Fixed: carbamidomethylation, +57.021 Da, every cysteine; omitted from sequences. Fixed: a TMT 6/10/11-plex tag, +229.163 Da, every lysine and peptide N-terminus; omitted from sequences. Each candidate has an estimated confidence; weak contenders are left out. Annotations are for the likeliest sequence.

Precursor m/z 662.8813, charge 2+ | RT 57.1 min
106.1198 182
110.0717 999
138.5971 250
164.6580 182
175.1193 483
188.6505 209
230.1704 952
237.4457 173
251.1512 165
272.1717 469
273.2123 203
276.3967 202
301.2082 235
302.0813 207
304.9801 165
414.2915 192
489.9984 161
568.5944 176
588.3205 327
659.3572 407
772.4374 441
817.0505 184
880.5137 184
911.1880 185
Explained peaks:
ion	m/z
y1 +R	175.12
b1 +A	301.21
b4 +ESA	588.32
b5 +A	659.36
b6 +L	772.44
a1	273.21
LH internal	251.15
H immonium	110.07
tag ion	230.17
Proposed sequence: AESAALHAGLR (near certain, 99%)
Mods: only the fixed ones; Formula: C54[13C]4H98N17[15N]O17; Calculated monoisotopic mass: 1323.7462 Da; Precursor error: +1.4 ppm; Bond coverage: 5 of 10; From protein: Transforming acidic coiled-coil-containing protein 1 (TACC1, O75410); Organism: Homo sapiens; Measured neutral mass: 1323.748 Da

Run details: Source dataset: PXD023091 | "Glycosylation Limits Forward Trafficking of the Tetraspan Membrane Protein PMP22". organism=Homo sapiens. Conditions of this sample: strain: HEK293; material: cell lysate; treatment: anti-myc co-immunoprecipitation (PMP22 bait); extract: anti-myc immunoprecipitate; method: TMT 6-plex, MudPIT LC-MS/MS. The protease used was trypsin. The peptide ions were fragmented by HCD.